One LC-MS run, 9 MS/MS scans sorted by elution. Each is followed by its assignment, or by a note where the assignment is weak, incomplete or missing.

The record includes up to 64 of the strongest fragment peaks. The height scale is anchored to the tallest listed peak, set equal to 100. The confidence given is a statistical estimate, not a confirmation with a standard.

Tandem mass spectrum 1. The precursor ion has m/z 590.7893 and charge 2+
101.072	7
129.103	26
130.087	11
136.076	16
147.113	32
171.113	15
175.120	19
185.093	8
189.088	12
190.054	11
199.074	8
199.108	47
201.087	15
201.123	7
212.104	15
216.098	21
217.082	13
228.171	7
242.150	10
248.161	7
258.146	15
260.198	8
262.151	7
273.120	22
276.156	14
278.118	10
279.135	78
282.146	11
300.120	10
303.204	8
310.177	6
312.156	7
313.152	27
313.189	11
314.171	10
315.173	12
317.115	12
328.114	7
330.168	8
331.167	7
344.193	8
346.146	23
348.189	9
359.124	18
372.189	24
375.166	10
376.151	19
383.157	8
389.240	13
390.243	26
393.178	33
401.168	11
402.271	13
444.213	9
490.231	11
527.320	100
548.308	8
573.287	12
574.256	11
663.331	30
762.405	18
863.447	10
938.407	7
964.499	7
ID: DTTTVN[+0.9840]SISNK
Estimated probability: 0.98
Protein: Nuclear pore complex protein Nup153 (NUP153, A0A8V0YGY2)
Ions assigned: 129.103 -> y1-H2O+, 130.087 -> y1-NH3+, 147.113 -> y1+, 189.088 -> a2+, 199.074 -> b2-H2O+, 217.082 -> b2+, 300.120 -> b3-H2O+, 331.167 -> y3-NH3+, 348.189 -> y3+, 401.168 -> b4-H2O+, 548.308 -> y5+, 663.331 -> y6+, 762.405 -> y7+, 863.447 -> y8+, 964.499 -> y9+

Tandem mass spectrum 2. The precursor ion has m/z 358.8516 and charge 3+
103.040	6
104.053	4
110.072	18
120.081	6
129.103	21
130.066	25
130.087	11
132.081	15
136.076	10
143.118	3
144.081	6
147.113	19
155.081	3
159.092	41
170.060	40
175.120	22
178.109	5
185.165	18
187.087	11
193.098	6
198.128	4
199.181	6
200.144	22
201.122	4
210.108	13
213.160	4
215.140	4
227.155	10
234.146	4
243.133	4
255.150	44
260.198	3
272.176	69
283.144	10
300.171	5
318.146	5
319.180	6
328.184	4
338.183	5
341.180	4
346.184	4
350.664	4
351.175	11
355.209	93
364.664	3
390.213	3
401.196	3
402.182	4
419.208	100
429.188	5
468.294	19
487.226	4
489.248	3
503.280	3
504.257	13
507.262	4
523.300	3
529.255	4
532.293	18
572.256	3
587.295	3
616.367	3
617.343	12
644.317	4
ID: PGYLHC[+57.0215]LSK
Estimated probability: 0.90
Protein: Inactive tyrosine-protein kinase 7 (PTK7, Q91048)
Ions assigned: 110.072 -> immonium H, 129.103 -> y1-H2O+, 130.087 -> y1-NH3+, 136.076 -> immonium Y, 147.113 -> y1+, 155.081 -> b2+, 234.146 -> y2+, 318.146 -> b3+, 364.664 -> b6++, 489.248 -> y8++, 507.262 -> y4+, 644.317 -> y5+

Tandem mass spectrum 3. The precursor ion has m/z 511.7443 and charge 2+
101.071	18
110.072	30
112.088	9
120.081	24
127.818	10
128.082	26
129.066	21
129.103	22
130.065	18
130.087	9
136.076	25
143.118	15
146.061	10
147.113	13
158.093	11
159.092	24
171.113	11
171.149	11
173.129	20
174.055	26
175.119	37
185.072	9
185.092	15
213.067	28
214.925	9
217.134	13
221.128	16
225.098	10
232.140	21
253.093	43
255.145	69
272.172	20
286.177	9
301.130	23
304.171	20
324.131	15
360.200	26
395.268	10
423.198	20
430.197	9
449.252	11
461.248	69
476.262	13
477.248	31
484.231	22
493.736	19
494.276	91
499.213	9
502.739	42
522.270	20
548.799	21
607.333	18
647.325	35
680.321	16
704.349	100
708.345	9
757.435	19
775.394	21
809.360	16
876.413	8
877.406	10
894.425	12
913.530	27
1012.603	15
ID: QW[+3.9949]GWTQGR
Estimated probability: 0.90
Ions assigned: 101.071 -> a1+, 112.088 -> immonium R-NH3, 158.093 -> y1-NH3+, 159.092 -> immonium W, 175.119 -> y1+, 232.140 -> y2+, 301.130 -> b2-H2O+, 360.200 -> y3+, 461.248 -> y4+, 502.739 -> prec-H2O++, 647.325 -> y5+, 704.349 -> y6+, 876.413 -> y7-H2O+, 894.425 -> y7+

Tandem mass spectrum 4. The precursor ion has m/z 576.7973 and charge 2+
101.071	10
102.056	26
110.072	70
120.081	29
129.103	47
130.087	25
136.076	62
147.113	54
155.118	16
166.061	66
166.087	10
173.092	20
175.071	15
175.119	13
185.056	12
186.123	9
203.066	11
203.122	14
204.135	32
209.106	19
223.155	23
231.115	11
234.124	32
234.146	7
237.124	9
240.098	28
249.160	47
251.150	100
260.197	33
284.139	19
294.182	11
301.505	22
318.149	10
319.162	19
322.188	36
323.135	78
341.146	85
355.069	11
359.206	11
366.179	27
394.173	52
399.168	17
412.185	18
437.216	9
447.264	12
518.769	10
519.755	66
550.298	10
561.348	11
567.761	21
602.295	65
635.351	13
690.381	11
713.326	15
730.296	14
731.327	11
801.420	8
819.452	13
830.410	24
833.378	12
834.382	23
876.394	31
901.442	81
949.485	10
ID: IHAVEPWDGK with an M+1 precursor
Estimated probability: 0.99
Protein: Protein disulfide-isomerase A6 (PDIA6, A0A8V0XGH4)
Ions assigned: 102.056 -> immonium E, 110.072 -> immonium H, 129.103 -> y1-H2O+, 130.087 -> y1-NH3+, 147.113 -> y1+, 186.123 -> y2-H2O+, 204.135 -> y2+, 223.155 -> a2+, 251.150 -> b2+, 319.162 -> y3+, 322.188 -> b3+, 399.168 -> internal PWD, 437.216 -> internal HAVE, 519.755 -> y9++, 550.298 -> b5+, 602.295 -> y5+, 713.326 -> y6-H2O+, 830.410 -> y7+, 901.442 -> y8+

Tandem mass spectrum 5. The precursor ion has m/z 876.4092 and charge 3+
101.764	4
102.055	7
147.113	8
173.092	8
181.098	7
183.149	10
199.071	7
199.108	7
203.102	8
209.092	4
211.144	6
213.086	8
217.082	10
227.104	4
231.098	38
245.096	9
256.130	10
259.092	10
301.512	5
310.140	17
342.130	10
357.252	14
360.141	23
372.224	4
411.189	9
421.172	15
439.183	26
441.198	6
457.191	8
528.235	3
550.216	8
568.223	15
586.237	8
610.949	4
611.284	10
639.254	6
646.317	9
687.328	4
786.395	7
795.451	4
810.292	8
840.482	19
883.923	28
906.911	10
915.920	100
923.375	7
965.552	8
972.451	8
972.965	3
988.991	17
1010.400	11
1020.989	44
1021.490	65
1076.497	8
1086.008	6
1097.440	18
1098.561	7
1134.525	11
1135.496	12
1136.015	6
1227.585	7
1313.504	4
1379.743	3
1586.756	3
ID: EPTEEPLPM[+15.9949]ETEEEEPKEEPIK with an M+1 precursor
Estimated probability: 0.99
Protein: Transcription elongation regulator 1 (TCERG1, A0A8V0YLI3)
Ions assigned: 102.055 -> a1+, 147.113 -> y1+, 183.149 -> internal PL-CO, 199.108 -> a2+, 203.102 -> internal TE-CO, 209.092 -> b2-H2O+, 211.144 -> internal PL, 213.086 -> internal TE-H2O, 227.104 -> b2+, 231.098 -> internal TE, 245.096 -> internal PM[+15.9949], 259.092 -> internal EE, 310.140 -> b3-H2O+, 342.130 -> internal TEE-H2O, 357.252 -> y3+, 360.141 -> internal TEE, 372.224 -> y6++, 439.183 -> b4-H2O+, 457.191 -> b4+, 568.223 -> b5-H2O+, 586.237 -> b5+, 840.482 -> y7+, 883.923 -> y15-CH4SO++, 906.911 -> y15-H2O++, 915.920 -> y15++, 972.451 -> y16++, 988.991 -> y17-CH4SO++, 1020.989 -> y17++, 1021.490 -> y17++ M+1, 1076.497 -> y18-H2O++, 1098.561 -> y9+, 1135.496 -> b19++, 1586.756 -> y13+

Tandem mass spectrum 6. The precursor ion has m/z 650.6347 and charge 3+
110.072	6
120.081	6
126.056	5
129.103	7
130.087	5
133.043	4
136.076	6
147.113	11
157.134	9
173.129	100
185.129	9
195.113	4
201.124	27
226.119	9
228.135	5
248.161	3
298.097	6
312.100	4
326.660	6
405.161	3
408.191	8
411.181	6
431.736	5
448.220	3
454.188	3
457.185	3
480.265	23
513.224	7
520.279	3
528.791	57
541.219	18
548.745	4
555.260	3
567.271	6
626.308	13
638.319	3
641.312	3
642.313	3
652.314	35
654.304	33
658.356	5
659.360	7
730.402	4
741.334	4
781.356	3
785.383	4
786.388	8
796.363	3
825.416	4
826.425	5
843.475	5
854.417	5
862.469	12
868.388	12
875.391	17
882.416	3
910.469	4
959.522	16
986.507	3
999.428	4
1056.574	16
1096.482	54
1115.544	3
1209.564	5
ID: SLSGVC[+57.0215]HIPMSEPFC[+57.0215]TK
Estimated probability: 0.99
Protein: S-methyl-5'-thioadenosine phosphorylase (MTAP, A0A8V0X6U4)
Ions assigned: 110.072 -> immonium H, 120.081 -> immonium F, 129.103 -> y1-H2O+, 130.087 -> y1-NH3+, 133.043 -> immonium C(cam), 147.113 -> y1+, 173.129 -> a2+, 201.124 -> b2+, 248.161 -> y2+, 298.097 -> internal C[+57.0215]H, 326.660 -> y5++, 405.161 -> internal PFC[+57.0215], 408.191 -> y3+, 411.181 -> internal C[+57.0215]HI, 454.188 -> internal GVC[+57.0215]H, 548.745 -> y9++, 555.260 -> y4+, 652.314 -> y5+, 741.334 -> b7+, 781.356 -> y6+, 826.425 -> a8+, 854.417 -> b8+, 868.388 -> y7+, 875.391 -> y15++, 999.428 -> y8+, 1096.482 -> y9+, 1209.564 -> y10+

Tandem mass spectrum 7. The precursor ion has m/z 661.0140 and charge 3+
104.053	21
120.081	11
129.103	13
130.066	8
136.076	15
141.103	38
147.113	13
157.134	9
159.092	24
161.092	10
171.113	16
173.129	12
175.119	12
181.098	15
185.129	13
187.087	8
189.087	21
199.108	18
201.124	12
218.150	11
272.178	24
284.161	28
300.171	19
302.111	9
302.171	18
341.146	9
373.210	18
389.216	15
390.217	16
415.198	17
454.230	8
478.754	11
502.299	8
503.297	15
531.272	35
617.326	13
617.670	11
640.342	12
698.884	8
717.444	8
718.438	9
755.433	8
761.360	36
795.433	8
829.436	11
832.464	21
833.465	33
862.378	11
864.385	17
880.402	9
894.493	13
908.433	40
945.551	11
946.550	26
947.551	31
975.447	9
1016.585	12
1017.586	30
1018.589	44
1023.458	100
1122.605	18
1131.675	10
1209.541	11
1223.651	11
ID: MPDQLVILDMK[+57.0215]HGVEAK
Estimated probability: 0.35
Lower-ranked matches: none of these 0.65
Ions assigned: 104.053 -> immonium M, 129.103 -> y1-H2O+, 147.113 -> y1+, 201.124 -> y2-NH3+, 218.150 -> y2+, 478.754 -> y8++, 640.342 -> y6+, 698.884 -> y12++, 755.433 -> y13++

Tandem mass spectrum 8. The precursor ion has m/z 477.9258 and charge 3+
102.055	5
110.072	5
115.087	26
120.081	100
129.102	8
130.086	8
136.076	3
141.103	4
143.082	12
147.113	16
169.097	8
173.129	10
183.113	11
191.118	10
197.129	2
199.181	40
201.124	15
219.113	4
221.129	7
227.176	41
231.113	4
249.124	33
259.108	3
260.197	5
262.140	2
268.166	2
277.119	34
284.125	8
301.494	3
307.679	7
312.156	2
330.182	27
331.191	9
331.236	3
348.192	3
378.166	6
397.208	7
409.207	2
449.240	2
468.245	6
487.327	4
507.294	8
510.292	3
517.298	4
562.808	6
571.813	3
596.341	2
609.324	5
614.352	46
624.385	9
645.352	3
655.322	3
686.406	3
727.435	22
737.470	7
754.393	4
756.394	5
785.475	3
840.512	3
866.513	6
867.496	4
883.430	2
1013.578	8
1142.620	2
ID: AAFEFELHQVIK
Estimated probability: 0.99
Ions assigned: 102.055 -> immonium E, 110.072 -> immonium H, 115.087 -> a2+, 120.081 -> immonium F, 129.102 -> y1-H2O+, 130.086 -> y1-NH3+, 143.082 -> b2+, 147.113 -> y1+, 260.197 -> y2+, 487.327 -> y4+, 507.294 -> y8++, 562.808 -> y9-H2O++, 571.813 -> y9++, 624.385 -> y5+, 645.352 -> y10++, 737.470 -> y6+, 866.513 -> y7+, 1013.578 -> y8+, 1142.620 -> y9+

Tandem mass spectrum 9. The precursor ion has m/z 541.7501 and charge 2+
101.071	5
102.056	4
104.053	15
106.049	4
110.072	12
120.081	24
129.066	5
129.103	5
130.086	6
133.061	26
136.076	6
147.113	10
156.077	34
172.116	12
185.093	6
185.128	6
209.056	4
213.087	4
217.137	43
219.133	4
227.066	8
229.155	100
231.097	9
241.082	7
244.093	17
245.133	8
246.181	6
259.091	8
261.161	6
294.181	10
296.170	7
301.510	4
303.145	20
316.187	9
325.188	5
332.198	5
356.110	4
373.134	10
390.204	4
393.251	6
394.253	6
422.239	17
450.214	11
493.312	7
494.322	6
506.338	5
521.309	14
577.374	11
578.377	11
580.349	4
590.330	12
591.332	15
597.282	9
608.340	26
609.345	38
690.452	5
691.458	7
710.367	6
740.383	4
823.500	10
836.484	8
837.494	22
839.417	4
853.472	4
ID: DQELFFFH
Estimated probability: 0.99
Ions assigned: 101.071 -> immonium Q, 102.056 -> immonium E, 110.072 -> immonium H, 120.081 -> immonium F, 156.077 -> y1+, 227.066 -> b2-NH3+, 244.093 -> b2+, 303.145 -> y2+, 356.110 -> b3-NH3+, 373.134 -> b3+, 390.204 -> internal ELF, 450.214 -> y3+, 597.282 -> y4+, 710.367 -> y5+, 839.417 -> y6+

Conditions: Automated in-StageTip (PreOmics iST) lysis, reduction and alkylation at 95 °C, trypsin/LysC digestion; eukaryotic peptides fractionated into 8 high-pH reversed-phase fractions; nanoLC on uPAC micropillar columns, label-free DDA on Q Exactive HF-X. Sample details: organism: Gallus gallus; fraction: high-pH fraction 7. Cleavage enzyme: trypsin. MS2 fragmentation method: HCD.